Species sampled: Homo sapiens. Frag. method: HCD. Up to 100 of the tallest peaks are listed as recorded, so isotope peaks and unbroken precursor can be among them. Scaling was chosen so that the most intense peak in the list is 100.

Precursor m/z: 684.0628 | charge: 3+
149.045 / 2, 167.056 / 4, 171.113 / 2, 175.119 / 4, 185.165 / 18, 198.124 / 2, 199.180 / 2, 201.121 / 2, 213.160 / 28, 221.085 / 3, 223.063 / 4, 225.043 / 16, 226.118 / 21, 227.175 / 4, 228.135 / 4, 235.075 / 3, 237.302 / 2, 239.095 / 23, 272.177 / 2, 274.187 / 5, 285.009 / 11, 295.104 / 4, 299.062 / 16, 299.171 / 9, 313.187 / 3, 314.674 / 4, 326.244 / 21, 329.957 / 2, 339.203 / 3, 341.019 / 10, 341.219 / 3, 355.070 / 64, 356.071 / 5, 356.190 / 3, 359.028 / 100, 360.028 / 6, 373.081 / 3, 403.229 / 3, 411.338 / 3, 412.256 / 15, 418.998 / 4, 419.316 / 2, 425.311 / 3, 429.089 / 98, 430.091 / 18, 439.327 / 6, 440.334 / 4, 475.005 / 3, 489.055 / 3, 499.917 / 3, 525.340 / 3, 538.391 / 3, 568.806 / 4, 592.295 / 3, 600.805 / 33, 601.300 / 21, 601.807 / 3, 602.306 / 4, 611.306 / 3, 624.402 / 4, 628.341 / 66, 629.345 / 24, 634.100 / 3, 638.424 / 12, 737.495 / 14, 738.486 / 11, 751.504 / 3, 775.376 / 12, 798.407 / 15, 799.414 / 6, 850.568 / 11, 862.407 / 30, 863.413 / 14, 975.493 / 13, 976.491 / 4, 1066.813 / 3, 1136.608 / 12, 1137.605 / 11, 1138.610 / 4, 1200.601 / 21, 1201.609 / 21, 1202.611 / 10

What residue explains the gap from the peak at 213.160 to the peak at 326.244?
Here the gap is 113.084, a match for leucine or isoleucine (L/I) with its residue mass of 113.084.

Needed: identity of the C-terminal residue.
R, arginine.

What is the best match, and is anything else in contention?
VLLLVQALPQISM(ox)PQEVR
Reliability: 99%

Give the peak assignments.
y1: 175.119
a2: 185.165
b2: 213.160
y2: 274.187
int VQA: 299.171
int QAL: 313.187
y5(2+): 314.674
b3: 326.244
int LPQ: 339.203
int LVQ: 341.219
y3: 403.229
int LVQA: 412.256
b4: 439.327
b4+i: 440.334
b5: 538.391
y10-CH4SO(2+): 568.806
y10-NH3(2+): 592.295
y10(2+): 600.805
y5: 628.341
y5+i: 629.345
b7: 737.495
y6: 775.376
y7-CH4SO: 798.407
y7-CH4SO+i: 799.414
b8: 850.568
y7: 862.407
y7+i: 863.413
y8: 975.493
y8+i: 976.491
y10-CH4SO: 1136.608
y10-CH4SO+i: 1137.605
y10-CH4SO+2i: 1138.610
y10: 1200.601
y10+i: 1201.609
y10+2i: 1202.611

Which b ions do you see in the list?
b2, b3, b4, b5, b7 and b8.

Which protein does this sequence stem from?
Basement membrane-specific heparan sulfate proteoglycan core protein (HSPG2, P98160), residues 3568 to 3585.

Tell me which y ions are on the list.
y1, y2, y3, y5, y6, y7, y8 and y10.